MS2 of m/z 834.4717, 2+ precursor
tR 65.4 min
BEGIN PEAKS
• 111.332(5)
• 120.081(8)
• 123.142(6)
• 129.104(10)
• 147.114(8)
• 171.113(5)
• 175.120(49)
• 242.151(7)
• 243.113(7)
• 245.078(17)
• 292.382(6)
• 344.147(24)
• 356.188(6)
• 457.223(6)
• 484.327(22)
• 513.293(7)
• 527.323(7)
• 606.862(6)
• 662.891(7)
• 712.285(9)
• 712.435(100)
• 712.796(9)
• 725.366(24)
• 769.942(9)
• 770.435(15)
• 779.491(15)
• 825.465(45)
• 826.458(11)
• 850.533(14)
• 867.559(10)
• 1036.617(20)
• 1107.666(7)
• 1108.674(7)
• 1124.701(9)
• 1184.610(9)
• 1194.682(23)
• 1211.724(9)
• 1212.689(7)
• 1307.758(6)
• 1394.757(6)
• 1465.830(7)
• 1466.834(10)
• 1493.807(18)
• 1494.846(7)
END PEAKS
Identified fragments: 175.120: y1 +R, 484.327: y4 +PLV, 867.559: y8, 527.323: y9(2+) +W, 1211.724: y11 +SA, 662.891: y12(2+) +L, 712.435: y13(2+) +V, 769.942: y14(2+) +D, 245.078: b2 +ED, 344.147: b3 +V, 1184.610: b11, 1394.757: b13 +PL, 1493.807: b14 +V, 779.491: y7-17, 850.533: y8-17, 1036.617: y9-17, 1107.666: y10-17, 1194.682: y11-17, 1307.758: y12-17, 1465.830: a14, 825.465: precursor-18(2+), 1108.674: y10-17 isotope, 1466.834: a14 isotope
Candidate peptides:
#1 EDVLSAWAGVRPLVR (prob. 0.99)
PTMs: none; Calculated mass: 1666.9155 Da; Error: +8.0 ppm; Share of listed intensity explained: 71%; Bonds covered: 9 of 14; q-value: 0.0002; From protein: Glycerol-3-phosphate dehydrogenase, mitochondrial (GUT2, P32191); Position in protein: 409-423; Neutral mass: 1666.929 Da

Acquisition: Taxon: Saccharomyces cerevisiae. Experimental condition: material: mitochondria; genotype: fmp40 deletion; method: Orbitrap Exploris 480, DDA positive mode. Cleavage enzyme: trypsin. Fragmentation method: HCD.